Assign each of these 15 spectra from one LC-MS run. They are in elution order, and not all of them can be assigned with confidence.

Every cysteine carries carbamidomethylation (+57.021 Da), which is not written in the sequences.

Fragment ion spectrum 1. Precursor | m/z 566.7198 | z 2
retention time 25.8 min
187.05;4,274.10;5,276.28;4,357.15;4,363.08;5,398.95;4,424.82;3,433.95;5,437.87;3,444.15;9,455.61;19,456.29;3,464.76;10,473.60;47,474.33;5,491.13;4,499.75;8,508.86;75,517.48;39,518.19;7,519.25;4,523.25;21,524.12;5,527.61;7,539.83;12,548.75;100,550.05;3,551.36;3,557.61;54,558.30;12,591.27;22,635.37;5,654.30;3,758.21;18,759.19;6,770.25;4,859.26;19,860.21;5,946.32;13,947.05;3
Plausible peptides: {"DASTS[Phospho]PMSTR": 0.95}
Elemental formula: C40H70N13O21PS | Calculated mass: 1131.4268 Da | Cleavages seen: 6 of 9
Assigned peaks: 363.08 is y(3), 591.27 is y(5), 758.21 is y(6), 859.26 is y(7), 946.32 is y(8), 473.60 is y(8)++, 508.86 is y(9)++, 187.05 is b(2), 274.10 is b(3), 770.25 is b(7), 424.82 is y(8)-H3PO4++, 464.76 is y(8)-H2O++, 357.15 is b(4)-H2O, 444.15 is b(5)-H3PO4, 517.48 is parent-H3PO4++, 557.61 is parent-H2O++

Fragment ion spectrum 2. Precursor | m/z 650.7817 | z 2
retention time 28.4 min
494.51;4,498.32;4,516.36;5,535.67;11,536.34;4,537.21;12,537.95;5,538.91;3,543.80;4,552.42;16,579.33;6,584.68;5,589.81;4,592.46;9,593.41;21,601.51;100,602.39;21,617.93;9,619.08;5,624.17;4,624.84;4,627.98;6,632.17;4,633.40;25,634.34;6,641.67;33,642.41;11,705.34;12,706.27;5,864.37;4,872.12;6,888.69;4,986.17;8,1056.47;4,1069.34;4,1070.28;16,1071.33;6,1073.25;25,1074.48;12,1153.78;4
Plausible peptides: {"NLSNS[Phospho]PNSM[Oxidation]IK": 0.95}
Elemental formula: C49H86N15O22PS | Calculated mass: 1299.5530 Da | Cleavages seen: 4 of 10 | Protein match: Activating transcription factor 7-interacting protein 2 (Atf7ip2, Q3UL97)
Assigned peaks: 705.34 is y(6), 872.12 is y(7), 986.17 is y(8), 1073.25 is y(9), 537.21 is y(9)++, 601.51 is parent-H3PO4++, 641.67 is parent-H2O++, 706.27 is y(6) isotope

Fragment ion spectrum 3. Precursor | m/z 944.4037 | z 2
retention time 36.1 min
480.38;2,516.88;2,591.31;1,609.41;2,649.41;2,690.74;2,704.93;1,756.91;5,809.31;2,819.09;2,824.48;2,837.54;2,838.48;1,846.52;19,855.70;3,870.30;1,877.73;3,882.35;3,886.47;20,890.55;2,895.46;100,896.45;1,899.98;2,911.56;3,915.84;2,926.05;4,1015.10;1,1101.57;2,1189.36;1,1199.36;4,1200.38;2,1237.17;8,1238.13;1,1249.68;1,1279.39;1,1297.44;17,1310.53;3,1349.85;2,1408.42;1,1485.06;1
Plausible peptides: {"VIYSQPS[Phospho]TRS[Phospho]EGEFK": 0.40, "VIYSQPS[Phospho]T[Phospho]RSEGEFK": 0.30, "VIYSQPST[Phospho]RS[Phospho]EGEFK": 0.25}
Protein match: Junctional adhesion molecule A (F11r, O88792)
Assigned peaks for the leading candidate: 480.38 is y(4), 609.41 is y(5), 1297.44 is y(10), 756.91 is y(12)++, 855.70 is b(7), 1199.36 is y(10)-H3PO4, 837.54 is b(7)-H2O, 1310.53 is b(11)-H3PO4, 895.46 is parent-H3PO4++, 1200.38 is y(10)-H3PO4 isotope

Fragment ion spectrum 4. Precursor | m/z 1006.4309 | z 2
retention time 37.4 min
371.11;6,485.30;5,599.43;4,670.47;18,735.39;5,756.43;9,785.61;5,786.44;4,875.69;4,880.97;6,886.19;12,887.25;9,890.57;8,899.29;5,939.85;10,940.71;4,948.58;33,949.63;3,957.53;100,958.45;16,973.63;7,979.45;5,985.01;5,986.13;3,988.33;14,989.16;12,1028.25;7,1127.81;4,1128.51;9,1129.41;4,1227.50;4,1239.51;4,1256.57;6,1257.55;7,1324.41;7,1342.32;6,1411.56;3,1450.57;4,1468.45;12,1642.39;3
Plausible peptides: {"MTSGS[Phospho]PDQLETDANNPVR": 0.65, "MTS[Phospho]GSPDQLETDANNPVR": 0.20, "something unlisted": 0.15}
Protein match: RIMS-binding protein 3 (Rimbp3, Q3V0F0)
Assigned peaks for the leading candidate: 371.11 is y(3), 485.30 is y(4), 599.43 is y(5), 670.47 is y(6), 886.19 is y(8), 1128.51 is y(10), 1256.57 is y(11), 1468.45 is y(13), 890.57 is y(16)++, 756.43 is b(7), 1227.50 is b(11), 1342.32 is b(12), 1239.51 is y(11)-NH3, 1450.57 is y(13)-H2O, 899.29 is b(9)-H3PO4, 979.45 is b(9)-H2O, 1028.25 is b(10)-H3PO4, 1324.41 is b(12)-H2O, 957.53 is parent-H3PO4++, 887.25 is y(8) isotope

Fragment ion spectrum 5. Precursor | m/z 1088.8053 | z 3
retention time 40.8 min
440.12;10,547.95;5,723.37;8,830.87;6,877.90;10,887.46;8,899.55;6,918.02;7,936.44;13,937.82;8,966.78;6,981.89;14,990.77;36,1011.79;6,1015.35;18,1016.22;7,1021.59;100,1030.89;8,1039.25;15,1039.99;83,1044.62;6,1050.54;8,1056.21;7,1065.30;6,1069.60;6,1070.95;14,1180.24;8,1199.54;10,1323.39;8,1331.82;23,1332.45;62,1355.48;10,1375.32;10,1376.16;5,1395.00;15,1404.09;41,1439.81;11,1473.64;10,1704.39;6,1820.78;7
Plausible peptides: {"DSPSAGSPMEQSESTLSQS[Phospho]PTS[Phospho]PTTRPTLK": 0.40, "DSPSAGSPMEQSESTLSQS[Phospho]PTSPTTRPT[Phospho]LK": 0.05, "DSPSAGSPMEQSESTLSQS[Phospho]PTSPTT[Phospho]RPTLK": 0.05, "DSPSAGSPMEQSESTLSQS[Phospho]PTSPT[Phospho]TRPTLK": 0.05, "something unlisted": 0.45}
Assigned peaks for the leading candidate: 723.37 is y(12)++, 830.87 is y(14)++, 887.46 is y(15)++, 937.82 is y(16)++, 981.89 is y(17)++, 1332.45 is y(23)++, 1375.32 is y(24)++, 936.44 is y(25)+++, 1439.81 is y(26)++, 1021.59 is y(28)+++, 1050.54 is y(29)+++, 440.12 is b(5)-H2O, 1069.60 is b(11)-H2O, 1473.64 is b(15)-H2O, 1355.48 is b(26)-H3PO4++ or y(25)-H3PO4++, 1395.00 is b(26)-H2O++ or y(25)-H2O++, 1404.09 is y(25)++ or b(26)++, 1056.21 is parent-H3PO4+++

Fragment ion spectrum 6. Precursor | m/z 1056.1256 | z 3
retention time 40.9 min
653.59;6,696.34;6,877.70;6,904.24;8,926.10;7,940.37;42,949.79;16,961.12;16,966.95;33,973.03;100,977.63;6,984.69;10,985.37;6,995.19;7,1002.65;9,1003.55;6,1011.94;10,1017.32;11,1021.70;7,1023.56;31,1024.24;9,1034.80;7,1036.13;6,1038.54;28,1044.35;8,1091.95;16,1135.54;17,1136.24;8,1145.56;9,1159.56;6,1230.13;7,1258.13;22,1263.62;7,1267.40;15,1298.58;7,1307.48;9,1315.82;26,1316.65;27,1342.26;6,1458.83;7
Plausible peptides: {"YSPTSPTYSPTSPKYS[Phospho]PTSPTYS[Phospho]PTSPK": 0.40, "YSPTSPTYSPTS[Phospho]PKYSPTSPTYS[Phospho]PTSPK": 0.15, "YSPTSPTYSPTSPKYSPTS[Phospho]PTYS[Phospho]PTSPK": 0.15, "something unlisted": 0.30}
Assigned peaks for the leading candidate: 696.34 is y(6), 949.79 is y(16)++, 1091.95 is y(19)++, 1135.54 is y(20)++, 1458.83 is y(26)++, 973.03 is y(26)+++, 1011.94 is b(18)++, 966.95 is y(26)-H2O+++, 1145.56 is b(21)-H2O++, 1267.40 is y(22)++ or y(23)-H3PO4++, 1023.56 is parent-H3PO4+++

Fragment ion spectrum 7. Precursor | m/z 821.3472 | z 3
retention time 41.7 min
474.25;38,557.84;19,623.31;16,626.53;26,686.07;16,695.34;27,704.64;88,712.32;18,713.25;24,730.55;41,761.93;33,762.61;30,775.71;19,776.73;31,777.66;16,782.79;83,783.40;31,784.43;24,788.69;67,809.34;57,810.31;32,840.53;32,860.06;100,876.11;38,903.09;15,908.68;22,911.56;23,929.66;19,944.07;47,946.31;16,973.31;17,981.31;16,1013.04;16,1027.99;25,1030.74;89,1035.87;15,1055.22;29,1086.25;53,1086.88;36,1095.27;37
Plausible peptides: {"SWESSS[Phospho]PVDRPELEAAS[Phospho]PTTR": 0.40, "SWES[Phospho]SSPVDRPELEAAS[Phospho]PTTR": 0.30, "SWESS[Phospho]SPVDRPELEAAS[Phospho]PTTR": 0.25}
Protein match: Zinc finger C3HC-type protein 1 (Zc3hc1, Q80YV2)
Assigned peaks for the leading candidate: 474.25 is y(4), 712.32 is y(6), 783.40 is y(7), 626.53 is y(11)++, 704.64 is y(12)++, 761.93 is y(13)++, 860.06 is y(15)++, 1030.74 is y(18)++, 1095.27 is y(19)++, 730.55 is y(19)+++, 1055.22 is b(9), 775.71 is b(13)++, 840.53 is b(14)++, 876.11 is b(15)++, 911.56 is b(16)++, 946.31 is b(17)-H3PO4++, 623.31 is y(5)-H2O or y(16)-H2O+++, 695.34 is y(6)-NH3 or y(12)-H2O++, 788.69 is parent-H3PO4+++

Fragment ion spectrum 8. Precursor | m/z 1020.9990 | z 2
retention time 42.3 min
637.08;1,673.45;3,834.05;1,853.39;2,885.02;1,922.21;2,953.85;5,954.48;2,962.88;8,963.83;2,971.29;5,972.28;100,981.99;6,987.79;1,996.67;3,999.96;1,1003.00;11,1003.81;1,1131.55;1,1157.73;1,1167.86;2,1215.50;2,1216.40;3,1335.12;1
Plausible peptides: {"[Gln->pyro-Glu]-QAALSSLQAGPPPS[Phospho]PSTGRR": 0.50, "something unlisted": 0.50}
Assigned peaks: 673.45 is y(6), 972.28 is parent-H3PO4++

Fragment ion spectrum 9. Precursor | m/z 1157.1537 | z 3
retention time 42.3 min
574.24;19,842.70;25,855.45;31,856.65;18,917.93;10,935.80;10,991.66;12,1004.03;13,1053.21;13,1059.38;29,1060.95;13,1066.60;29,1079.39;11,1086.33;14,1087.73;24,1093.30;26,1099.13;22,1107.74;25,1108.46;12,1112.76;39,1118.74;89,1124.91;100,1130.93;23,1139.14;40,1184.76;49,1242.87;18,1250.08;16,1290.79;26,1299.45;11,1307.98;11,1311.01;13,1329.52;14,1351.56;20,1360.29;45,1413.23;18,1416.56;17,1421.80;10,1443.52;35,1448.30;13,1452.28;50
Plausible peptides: {"SS[Phospho]PQSPSPSS[Phospho]PNGTQSTHESPFTEPIAPQSSR": 0.20, "SS[Phospho]PQSPSPS[Phospho]SPNGTQSTHESPFTEPIAPQSSR": 0.10, "SSPQS[Phospho]PSPSS[Phospho]PNGTQSTHESPFTEPIAPQSSR": 0.10, "SS[Phospho]PQSPS[Phospho]PSSPNGTQSTHESPFTEPIAPQSSR": 0.10, "something unlisted": 0.50}
Assigned peaks for the leading candidate: 574.24 is y(5), 855.45 is y(8), 1329.52 is y(12), 1416.56 is y(13), 1079.39 is y(20)++, 1184.76 is y(22)++, 1360.29 is y(25)++, 1452.28 is y(27)++, 1413.23 is b(26)++, 935.80 is y(17)++ or y(27)-H3PO4+++, 1307.98 is b(24)++ or b(25)-H3PO4++, 1448.30 is b(28)-H3PO4++ or b(27)++, 1124.91 is parent-H3PO4+++

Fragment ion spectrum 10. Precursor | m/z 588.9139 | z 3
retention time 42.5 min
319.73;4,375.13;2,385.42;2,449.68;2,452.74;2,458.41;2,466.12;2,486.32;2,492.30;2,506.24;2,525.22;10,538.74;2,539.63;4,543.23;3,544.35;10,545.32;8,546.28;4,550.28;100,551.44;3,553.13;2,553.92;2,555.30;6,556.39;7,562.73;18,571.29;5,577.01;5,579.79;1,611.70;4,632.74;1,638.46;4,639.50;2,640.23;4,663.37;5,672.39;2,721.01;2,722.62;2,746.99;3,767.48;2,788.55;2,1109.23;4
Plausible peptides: {"S[Phospho]SS[Phospho]PDSKMELGTPLR": 0.40, "SS[Phospho]S[Phospho]PDSKMELGTPLR": 0.30, "SSS[Phospho]PDS[Phospho]KMELGTPLR": 0.10, "S[Phospho]S[Phospho]SPDSKMELGTPLR": 0.10}
Protein match: Serine/arginine repetitive matrix protein 2 (Srrm2, Q8BTI8)
Assigned peaks for the leading candidate: 385.42 is y(3), 486.32 is y(4), 543.23 is y(5), 1109.23 is b(9), 555.30 is b(9)++, 611.70 is b(10)++, 640.23 is b(11)++, 525.22 is y(5)-H2O, 638.46 is y(6)-H2O, 663.37 is y(12)-H2O++, 506.24 is b(9)-H3PO4++, 562.73 is b(10)-H3PO4++

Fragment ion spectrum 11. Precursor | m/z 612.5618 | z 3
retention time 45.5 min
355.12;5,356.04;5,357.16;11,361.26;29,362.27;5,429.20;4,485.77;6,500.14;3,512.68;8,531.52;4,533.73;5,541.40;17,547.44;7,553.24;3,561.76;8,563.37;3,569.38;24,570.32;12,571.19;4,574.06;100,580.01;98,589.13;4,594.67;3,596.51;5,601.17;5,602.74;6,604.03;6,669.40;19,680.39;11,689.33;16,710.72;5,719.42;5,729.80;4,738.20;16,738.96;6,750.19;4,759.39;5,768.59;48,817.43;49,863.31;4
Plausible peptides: {"AMS[Phospho]EVTS[Phospho]LHEDDWR": 0.90, "AMS[Phospho]EVT[Phospho]SLHEDDWR": 0.10}
Elemental formula: C70H108N20O32P2S | Calculated mass: 1834.6634 Da | Cleavages seen: 5 of 13 | Protein match: Lipolysis-stimulated lipoprotein receptor (Lsr, Q99KG5)
Assigned peaks for the leading candidate: 361.26 is y(2), 485.77 is y(7)++, 569.38 is y(8)++, 669.40 is y(10)++, 817.43 is y(12)++, 738.20 is b(12)++, 768.59 is y(12)-H3PO4++, 500.14 is b(5)-H3PO4, 601.17 is b(6)-H3PO4, 574.06 is b(10)-H3PO4++, 689.33 is b(12)-H3PO4++, 580.01 is parent-H3PO4+++, 362.27 is y(2) isotope

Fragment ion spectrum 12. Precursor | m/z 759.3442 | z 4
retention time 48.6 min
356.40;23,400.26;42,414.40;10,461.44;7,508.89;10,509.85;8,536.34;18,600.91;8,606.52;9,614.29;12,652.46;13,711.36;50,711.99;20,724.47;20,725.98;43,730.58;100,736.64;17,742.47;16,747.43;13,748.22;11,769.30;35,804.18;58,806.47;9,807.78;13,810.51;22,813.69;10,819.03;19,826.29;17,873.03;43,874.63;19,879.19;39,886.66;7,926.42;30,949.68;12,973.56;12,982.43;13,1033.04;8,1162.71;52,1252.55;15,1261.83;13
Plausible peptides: {"S[Phospho]QSGS[Phospho]PAAPVEQVVIHTDTSGDPTLPQR": 0.45, "SQS[Phospho]GS[Phospho]PAAPVEQVVIHTDTSGDPTLPQR": 0.35, "S[Phospho]QS[Phospho]GSPAAPVEQVVIHTDTSGDPTLPQR": 0.10}
Protein match: Mediator of DNA damage checkpoint protein 1 (Mdc1, Q5PSV9)
Assigned peaks for the leading candidate: 400.26 is y(3), 614.29 is y(5), 711.36 is y(6), 356.40 is y(6)++, 826.29 is y(7), 536.34 is y(10)++, 769.30 is y(14)++, 819.03 is y(15)++, 730.58 is y(20)+++, 874.63 is b(16)++, 982.43 is b(18)++, 1033.04 is b(19)++, 1162.71 is b(22)++, 1261.83 is b(24)++, 973.56 is b(18)-H2O++, 1252.55 is b(24)-H2O++

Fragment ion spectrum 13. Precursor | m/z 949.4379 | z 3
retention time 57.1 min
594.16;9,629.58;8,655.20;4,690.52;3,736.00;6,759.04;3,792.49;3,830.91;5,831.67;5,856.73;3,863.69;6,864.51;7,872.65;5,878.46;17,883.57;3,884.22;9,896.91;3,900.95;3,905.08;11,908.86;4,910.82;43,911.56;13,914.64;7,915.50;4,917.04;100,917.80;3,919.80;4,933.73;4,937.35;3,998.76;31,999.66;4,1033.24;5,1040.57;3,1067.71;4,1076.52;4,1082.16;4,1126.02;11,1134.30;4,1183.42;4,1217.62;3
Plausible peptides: {"ASVGS[Phospho]DSS[Phospho]PAEQTVLATLRDSVAAPTR": 0.50, "AS[Phospho]VGSDSS[Phospho]PAEQTVLATLRDSVAAPTR": 0.35, "something unlisted": 0.15}
Protein match: Testicular spindle-associated protein SHCBP1L (Shcbp1l, Q3TTP0)
Assigned peaks for the leading candidate: 594.16 is y(11)++, 629.58 is y(12)++, 914.64 is y(17)++, 998.76 is y(19)++, 1082.16 is y(20)++, 1126.02 is y(21)++, 1033.24 is y(20)-H3PO4++, 1134.30 is y(22)-H3PO4++, 1217.62 is y(23)-H3PO4++, 917.04 is parent-H3PO4+++

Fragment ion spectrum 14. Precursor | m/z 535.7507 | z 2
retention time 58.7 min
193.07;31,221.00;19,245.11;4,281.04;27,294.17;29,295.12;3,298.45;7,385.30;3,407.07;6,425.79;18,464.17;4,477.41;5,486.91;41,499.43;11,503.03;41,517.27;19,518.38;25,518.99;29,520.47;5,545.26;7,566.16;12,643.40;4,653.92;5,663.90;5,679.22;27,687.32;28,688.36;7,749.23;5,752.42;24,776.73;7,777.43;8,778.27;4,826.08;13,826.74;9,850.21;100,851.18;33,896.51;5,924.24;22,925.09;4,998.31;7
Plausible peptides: {"GYYS[Phospho]LIFK": 0.99}
Elemental formula: C50H72N9O15P | Calculated mass: 1069.4885 Da | Cleavages seen: 6 of 7 | Protein match: MAGE family member A13 (Magea13, Q99PA7)
Assigned peaks: 294.17 is y(2), 407.07 is y(3), 520.47 is y(4), 687.32 is y(5), 850.21 is y(6), 425.79 is y(6)++, 221.00 is b(2), 777.43 is b(6), 924.24 is b(7), 752.42 is y(6)-H3PO4, 566.16 is b(5)-H3PO4, 679.22 is b(6)-H3PO4, 193.07 is a(2), 749.23 is a(6), 486.91 is parent-H3PO4++, 688.36 is y(5) isotope, 778.27 is b(6) isotope, 851.18 is y(6) isotope, 925.09 is b(7) isotope

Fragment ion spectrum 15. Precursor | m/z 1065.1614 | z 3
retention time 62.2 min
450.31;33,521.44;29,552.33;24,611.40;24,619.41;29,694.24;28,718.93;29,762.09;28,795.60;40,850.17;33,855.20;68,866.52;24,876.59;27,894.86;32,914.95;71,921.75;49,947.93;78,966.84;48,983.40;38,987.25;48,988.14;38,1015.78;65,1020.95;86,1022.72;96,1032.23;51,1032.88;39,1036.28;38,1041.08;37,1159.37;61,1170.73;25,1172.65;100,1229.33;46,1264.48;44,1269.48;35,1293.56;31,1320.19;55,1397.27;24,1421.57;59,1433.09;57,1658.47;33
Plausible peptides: {"[Gln->pyro-Glu]-QLQPASELWSS[Phospho]DGAAGLVGS[Phospho]LQEVTIHEK": 0.45, "[Gln->pyro-Glu]-QLQPASELWS[Phospho]SDGAAGLVGS[Phospho]LQEVTIHEK": 0.25, "[Gln->pyro-Glu]-QLQPASELWSS[Phospho]DGAAGLVGSLQEVT[Phospho]IHEK": 0.10, "[Gln->pyro-Glu]-QLQPASELWS[Phospho]SDGAAGLVGSLQEVT[Phospho]IHEK": 0.05}
Protein match: Anaphase-promoting complex subunit 1 (Anapc1, P53995)
Assigned peaks for the leading candidate: 855.20 is y(7), 983.40 is y(8), 795.60 is y(14)++, 866.52 is y(16)++, 894.86 is y(17)++, 1172.65 is y(21)++, 1229.33 is y(22)++, 1293.56 is y(23)++, 1421.57 is y(26)++, 947.93 is y(26)+++, 850.17 is b(8), 1036.28 is b(9), 521.44 is y(15)-H3PO4+++, 1032.23 is parent-H3PO4+++

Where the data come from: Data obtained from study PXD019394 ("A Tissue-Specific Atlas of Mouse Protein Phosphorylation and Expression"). The specimen is from Mus musculus. Conditions of this sample: run type: fraction series; material: testis; extract: phosphopeptides, SCX-IMAC enrichment; fraction: 4. The enzyme used for digestion was trypsin. The instrument was LTQ Orbitrap, and the fragmentation method was CID. The fragment scans are low resolution (about ±0.5 m/z).